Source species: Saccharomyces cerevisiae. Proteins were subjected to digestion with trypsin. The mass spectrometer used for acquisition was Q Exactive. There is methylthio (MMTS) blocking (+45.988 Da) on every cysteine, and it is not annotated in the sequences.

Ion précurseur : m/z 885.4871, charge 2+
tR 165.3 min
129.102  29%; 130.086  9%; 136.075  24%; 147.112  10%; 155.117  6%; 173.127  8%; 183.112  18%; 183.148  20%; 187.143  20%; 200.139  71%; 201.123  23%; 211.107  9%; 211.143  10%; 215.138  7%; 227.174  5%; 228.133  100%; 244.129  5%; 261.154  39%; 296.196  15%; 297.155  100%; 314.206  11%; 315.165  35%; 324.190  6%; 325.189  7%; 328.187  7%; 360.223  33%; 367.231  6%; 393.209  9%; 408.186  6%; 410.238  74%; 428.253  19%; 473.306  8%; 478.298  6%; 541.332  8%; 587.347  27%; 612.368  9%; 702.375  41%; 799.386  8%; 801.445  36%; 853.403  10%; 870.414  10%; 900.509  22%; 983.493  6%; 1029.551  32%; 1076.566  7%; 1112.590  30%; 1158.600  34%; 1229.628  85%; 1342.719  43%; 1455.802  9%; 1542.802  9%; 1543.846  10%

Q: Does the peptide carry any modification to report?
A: None.

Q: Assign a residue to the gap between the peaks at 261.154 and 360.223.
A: Taking the difference yields 99.069, in agreement with valine (V), residue mass 99.068.

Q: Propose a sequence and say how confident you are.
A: NLSLLAEEVVDNIVNK
How sure: very strong

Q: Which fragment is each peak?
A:
y1 147.112
y2 261.154
y3 360.223
y4 473.306
y5 587.347
y6 702.375
y7 801.445
y8 900.509
y9 1029.551
y10 1158.600
y11 1229.628
y12 1342.719
y13 1455.802
b2 228.133
b3 315.165
b4 428.253
b5 541.332
b6 612.368
y1-H2O 129.102
y1-NH3 130.086
y2-NH3 244.129
b2-NH3 211.107
b3-H2O 297.155
b4-H2O 410.238
a2 200.139
internal-LS-CO 173.127
internal-LS-H2O 183.112
internal-LS 201.123
internal-LL 227.174
internal-LSL-H2O 296.196
internal-LSL 314.206
internal-EVV 328.187